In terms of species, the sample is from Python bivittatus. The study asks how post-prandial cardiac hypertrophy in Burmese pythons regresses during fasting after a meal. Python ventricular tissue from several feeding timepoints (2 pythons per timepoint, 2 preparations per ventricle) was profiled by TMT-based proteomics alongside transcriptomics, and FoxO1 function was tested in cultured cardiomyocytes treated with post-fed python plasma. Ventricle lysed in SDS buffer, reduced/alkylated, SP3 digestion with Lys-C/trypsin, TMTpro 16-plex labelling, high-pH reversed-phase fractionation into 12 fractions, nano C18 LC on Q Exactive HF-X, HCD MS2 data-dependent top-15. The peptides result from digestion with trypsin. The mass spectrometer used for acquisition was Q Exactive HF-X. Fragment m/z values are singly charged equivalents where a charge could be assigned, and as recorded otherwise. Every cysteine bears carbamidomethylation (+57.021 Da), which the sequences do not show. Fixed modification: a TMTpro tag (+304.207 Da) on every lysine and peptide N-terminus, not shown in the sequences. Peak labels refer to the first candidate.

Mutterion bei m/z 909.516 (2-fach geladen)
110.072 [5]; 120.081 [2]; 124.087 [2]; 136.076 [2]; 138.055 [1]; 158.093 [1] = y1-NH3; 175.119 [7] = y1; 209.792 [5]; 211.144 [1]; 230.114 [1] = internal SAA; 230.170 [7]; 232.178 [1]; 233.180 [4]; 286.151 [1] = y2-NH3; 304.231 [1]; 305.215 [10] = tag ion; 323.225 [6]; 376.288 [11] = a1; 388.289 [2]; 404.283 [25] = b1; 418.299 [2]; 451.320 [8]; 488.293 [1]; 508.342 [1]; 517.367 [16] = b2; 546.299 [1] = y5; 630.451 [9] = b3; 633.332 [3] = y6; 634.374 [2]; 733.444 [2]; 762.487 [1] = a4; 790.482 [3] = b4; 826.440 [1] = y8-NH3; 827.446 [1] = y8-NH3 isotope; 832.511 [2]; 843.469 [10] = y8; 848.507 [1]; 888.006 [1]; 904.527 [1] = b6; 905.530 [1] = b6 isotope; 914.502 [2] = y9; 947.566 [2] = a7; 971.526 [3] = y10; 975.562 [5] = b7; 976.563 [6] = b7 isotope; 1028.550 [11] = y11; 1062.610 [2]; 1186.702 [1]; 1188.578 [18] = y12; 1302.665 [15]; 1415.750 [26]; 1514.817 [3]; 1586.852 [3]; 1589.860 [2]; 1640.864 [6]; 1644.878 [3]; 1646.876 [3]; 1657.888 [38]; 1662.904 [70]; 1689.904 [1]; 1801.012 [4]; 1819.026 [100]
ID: VLLCGGAPLSAATQR, probability 0.99
PTMs: only the fixed ones
Chemical formula: C72[13C]7H137N21[15N]2O23S
Calculated monoisotopic mass: 1817.0154 Da
Share of listed intensity explained: 31%
Cleavages seen: 10 of 14
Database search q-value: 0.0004
Species: Python bivittatus
Precursor neutral mass: 1817.017 Da